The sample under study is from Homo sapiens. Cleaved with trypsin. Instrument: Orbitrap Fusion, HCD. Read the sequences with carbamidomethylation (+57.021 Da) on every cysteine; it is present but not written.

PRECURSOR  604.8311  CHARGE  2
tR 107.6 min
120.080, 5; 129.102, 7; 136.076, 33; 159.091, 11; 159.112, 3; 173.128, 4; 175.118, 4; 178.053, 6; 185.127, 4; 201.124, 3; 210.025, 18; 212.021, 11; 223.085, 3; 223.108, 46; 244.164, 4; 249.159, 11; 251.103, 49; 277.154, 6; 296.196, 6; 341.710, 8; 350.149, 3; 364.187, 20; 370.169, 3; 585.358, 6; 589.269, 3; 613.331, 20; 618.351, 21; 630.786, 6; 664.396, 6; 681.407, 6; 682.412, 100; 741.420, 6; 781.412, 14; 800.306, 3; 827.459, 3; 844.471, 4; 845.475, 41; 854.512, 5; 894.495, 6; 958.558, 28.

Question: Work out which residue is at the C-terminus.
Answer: That is arginine (R).

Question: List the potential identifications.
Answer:
1. SYLYPSTLVR(+10) [0.99]

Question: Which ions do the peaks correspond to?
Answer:
- Y immonium, 136.076
- y1, 185.127
- a2, 223.108
- YL-28 internal, 249.159
- b2, 251.103
- YL internal, 277.154
- y6^2, 341.710
- b3, 364.187
- y5, 585.358
- y6-18, 664.396
- y6, 682.412
- y7-18, 827.459
- y7, 845.475
- y8, 958.558

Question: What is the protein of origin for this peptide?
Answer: Kinesin-like protein KIF11 (KIF11, P52732), residues 931 to 940.

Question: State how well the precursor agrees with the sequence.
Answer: We calculate m/z 604.8311, so the error is 0.0 ppm.

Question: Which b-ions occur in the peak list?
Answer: b2 and b3.

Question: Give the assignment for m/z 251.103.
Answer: You are looking at b2 at m/z 251.103, which corresponds to the first 2 residues (SY), charge 1+.